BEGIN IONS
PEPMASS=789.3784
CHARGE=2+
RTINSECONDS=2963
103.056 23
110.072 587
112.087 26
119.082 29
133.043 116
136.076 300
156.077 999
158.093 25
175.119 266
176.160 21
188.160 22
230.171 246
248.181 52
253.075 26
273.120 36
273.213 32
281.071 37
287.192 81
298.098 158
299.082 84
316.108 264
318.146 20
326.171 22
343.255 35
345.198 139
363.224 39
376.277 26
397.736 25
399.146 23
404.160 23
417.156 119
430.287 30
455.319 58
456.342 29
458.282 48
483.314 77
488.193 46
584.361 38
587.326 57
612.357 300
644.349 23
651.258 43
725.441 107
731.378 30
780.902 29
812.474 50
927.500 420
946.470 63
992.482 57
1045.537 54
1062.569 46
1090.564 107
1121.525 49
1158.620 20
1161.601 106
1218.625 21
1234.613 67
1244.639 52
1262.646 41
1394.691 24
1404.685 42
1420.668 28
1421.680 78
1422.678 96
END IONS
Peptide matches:
- [TMT6plex]-GPVEISDYATC[Carbamidomethyl]H (confident, 99%)
Elemental formula: C65[13C]4H105N16[15N]O23S
Calculated monoisotopic mass: 1576.7394 Da
Precursor mass error: +1.8 ppm
Share of listed intensity explained: 73%
Bond coverage: 10 of 11
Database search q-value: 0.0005
Cleavage: one end was not made by the enzyme
Peak labels: 156.077 = y1, 110.072 = imm(H), 927.500 = b7, 136.076 = imm(Y), 612.357 = b4, 316.108 = y2, 230.171 = tag ion, 298.098 = y2-H2O, 417.156 = y3, 133.043 = imm(C(cam)), 725.441 = b5, 1090.564 = b8, 1161.601 = b9, 1422.678 = b11, 287.192 = b1, 483.314 = b3, 455.319 = a3, 1244.639 = b10-H2O, 812.474 = b6, 488.193 = y4, 1062.569 = a8, 651.258 = y5, 1262.646 = b10, 584.361 = a4, 1394.691 = a11, 399.146 = y3-H2O, 326.171 = int PVE

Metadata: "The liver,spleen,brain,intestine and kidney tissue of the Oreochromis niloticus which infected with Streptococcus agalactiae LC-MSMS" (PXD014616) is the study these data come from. Sample: Oreochromis niloticus niloticus. Experimental condition: fraction: 5. The protease used was trypsin. The mass spectrometer used was Q Exactive, with HCD as the fragmentation method.